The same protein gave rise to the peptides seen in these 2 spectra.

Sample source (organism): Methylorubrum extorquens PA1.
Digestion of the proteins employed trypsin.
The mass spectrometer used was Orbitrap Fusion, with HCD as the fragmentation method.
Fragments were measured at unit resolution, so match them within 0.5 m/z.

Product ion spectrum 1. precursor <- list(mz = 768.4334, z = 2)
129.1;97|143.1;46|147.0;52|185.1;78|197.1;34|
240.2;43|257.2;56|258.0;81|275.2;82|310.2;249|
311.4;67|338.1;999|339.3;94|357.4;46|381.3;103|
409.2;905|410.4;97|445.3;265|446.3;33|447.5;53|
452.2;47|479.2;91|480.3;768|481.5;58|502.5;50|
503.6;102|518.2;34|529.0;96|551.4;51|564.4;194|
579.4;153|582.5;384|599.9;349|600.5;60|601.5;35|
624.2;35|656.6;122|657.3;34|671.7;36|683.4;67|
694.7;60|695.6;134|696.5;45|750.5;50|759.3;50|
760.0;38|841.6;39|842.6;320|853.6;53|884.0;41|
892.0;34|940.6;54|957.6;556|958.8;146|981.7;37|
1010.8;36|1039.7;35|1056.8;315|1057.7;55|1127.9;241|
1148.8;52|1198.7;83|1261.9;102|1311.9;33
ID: (-17.03)-QLIAAVDFLHGIQK
How sure: 0.99
Identified fragments: y2 = 275.2 | y4 = 445.3 | y5 = 582.5 | y6 = 695.6 | y7 = 842.6 | y8 = 957.6 | y8 2+ = 479.2 | y9 = 1056.8 | y9 2+ = 529.0 | y10 = 1127.9 | y11 = 1198.7 | y11 2+ = 599.9 | y12 = 1311.9 | y12 2+ = 656.6 | b3 = 338.1 | b4 = 409.2 | b5 = 480.3 | b6 = 579.4 | b8 = 841.6 | b11 = 1148.8 | b12 = 1261.9 | y1-H2O = 129.1 | y2-H2O = 257.2 | y8-NH3 = 940.6 | y9-NH3 = 1039.7 | a3 = 310.2 | a4 = 381.3 | a6 = 551.4 | y5-H2O or y10 2+ = 564.4 | b4 13C = 410.4 | y4 13C = 446.3 | b5 13C = 481.5 | y6 13C = 696.5 | y8 13C = 958.8 | y9 13C = 1057.7

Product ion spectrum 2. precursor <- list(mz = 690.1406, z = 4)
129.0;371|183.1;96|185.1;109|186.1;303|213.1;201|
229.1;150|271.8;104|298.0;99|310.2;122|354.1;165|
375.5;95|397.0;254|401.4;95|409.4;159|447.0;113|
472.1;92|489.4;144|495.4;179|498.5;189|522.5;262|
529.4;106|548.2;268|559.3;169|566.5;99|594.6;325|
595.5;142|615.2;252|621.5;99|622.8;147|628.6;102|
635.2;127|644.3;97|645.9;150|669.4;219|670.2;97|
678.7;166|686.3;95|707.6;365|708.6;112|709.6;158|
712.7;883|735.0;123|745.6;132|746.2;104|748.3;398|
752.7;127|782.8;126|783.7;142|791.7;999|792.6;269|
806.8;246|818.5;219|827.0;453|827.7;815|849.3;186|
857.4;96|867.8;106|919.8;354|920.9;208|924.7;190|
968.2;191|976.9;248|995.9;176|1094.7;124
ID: GKPIVVLVNGGAASASEIVAGALQDHKR
How sure: 0.99
Identified fragments: y7 = 867.8 | y8 = 924.7 | y9 2+ = 498.5 | y10 = 1094.7 | y10 2+ = 548.2 | y13 2+ = 712.7 | y14 2+ = 748.3 | y15 2+ = 791.7 | y16 2+ = 827.0 | y19 2+ = 919.8 | y20 2+ = 976.9 | b2 = 186.1 | b5 = 495.4 | b6 = 594.6 | b6 2+ = 298.0 | b7 = 707.6 | b8 = 806.8 | b6 13C = 595.5 | b7 13C = 708.6

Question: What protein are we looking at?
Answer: Peptidase S41 (BK022_26465, A0A1S1NZK6).

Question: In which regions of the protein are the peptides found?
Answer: GKPIVVLVNGGAASASEIVAGALQDHKR (288-315), QLIAAVDFLHGIQK (415-428).

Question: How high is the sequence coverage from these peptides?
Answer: Coverage by residue: 42 of 440 (10%).